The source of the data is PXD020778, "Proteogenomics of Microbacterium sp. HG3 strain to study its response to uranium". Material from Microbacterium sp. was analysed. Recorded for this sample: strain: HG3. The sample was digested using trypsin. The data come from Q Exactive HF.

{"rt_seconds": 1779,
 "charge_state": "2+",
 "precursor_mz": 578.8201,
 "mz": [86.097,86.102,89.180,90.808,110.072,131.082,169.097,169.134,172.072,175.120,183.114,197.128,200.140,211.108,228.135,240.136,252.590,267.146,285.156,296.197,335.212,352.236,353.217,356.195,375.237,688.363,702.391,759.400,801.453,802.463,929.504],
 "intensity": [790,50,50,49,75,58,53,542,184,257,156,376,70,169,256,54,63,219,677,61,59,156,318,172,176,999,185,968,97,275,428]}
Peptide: LNGIAPTDTVR
Confidence: 0.99
Mods: none
Elemental formula: C49H85N15O17
Backbone bonds with an ion: 6 of 10
Observed mass: 1155.626 Da
Labelled peaks:
y1: 175.120
y3: 375.237
y6: 688.363
y7: 759.400
y9: 929.504
b2: 228.135
b3: 285.156
b2-NH3: 211.108
b3-H2O: 267.146
a2: 200.140
int. AP: 169.097
int. NG: 172.072
int. NGIA: 356.195
immonium L/I: 86.097